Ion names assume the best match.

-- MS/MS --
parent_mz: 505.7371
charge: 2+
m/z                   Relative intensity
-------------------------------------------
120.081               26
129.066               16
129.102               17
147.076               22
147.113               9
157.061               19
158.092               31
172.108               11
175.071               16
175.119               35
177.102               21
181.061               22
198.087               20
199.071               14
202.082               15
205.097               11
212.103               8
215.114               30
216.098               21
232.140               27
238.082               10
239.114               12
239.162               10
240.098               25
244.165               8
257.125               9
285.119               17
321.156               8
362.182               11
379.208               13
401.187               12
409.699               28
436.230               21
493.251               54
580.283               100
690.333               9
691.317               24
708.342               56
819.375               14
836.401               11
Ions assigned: 580.283 = y6 | 708.342 = y7 | 493.251 = y5 | 175.119 = y1 | 158.092 = y1-NH3 | 215.114 = y2-NH3 | 409.699 = y8-H2O^2 | 232.140 = y2 | 120.081 = F immonium | 691.317 = y7-NH3 | 147.076 = a2 | 177.102 = internal GF-CO | 216.098 = internal SQ | 436.230 = y4 | 198.087 = internal SQ-H2O | 157.061 = b2-H2O | 285.119 = b3-H2O | 175.071 = b2 | 202.082 = internal SGG | 819.375 = y8-NH3 | 379.208 = y3 | 362.182 = y3-NH3 | 836.401 = y8 | 205.097 = internal GF | 257.125 = internal QQ | 690.333 = y7-H2O
Best candidate: SSQQSGGFGR
Match confidence: very strong, 99%
PTMs: none
Elemental formula: C40H63N15O16
Calculated mass: 1009.4577 Da
Share of listed intensity explained: 78%
Backbone bonds with an ion: 8 of 9
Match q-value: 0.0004
Protein's organism: Mytilus galloprovincialis
Measured neutral mass: 1009.460 Da

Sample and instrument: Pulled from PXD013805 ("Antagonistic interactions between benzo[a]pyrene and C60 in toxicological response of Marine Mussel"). Material from Mytilus galloprovincialis was analysed. Proteins were cut into peptides with trypsin. MS used: LTQ Orbitrap Velos.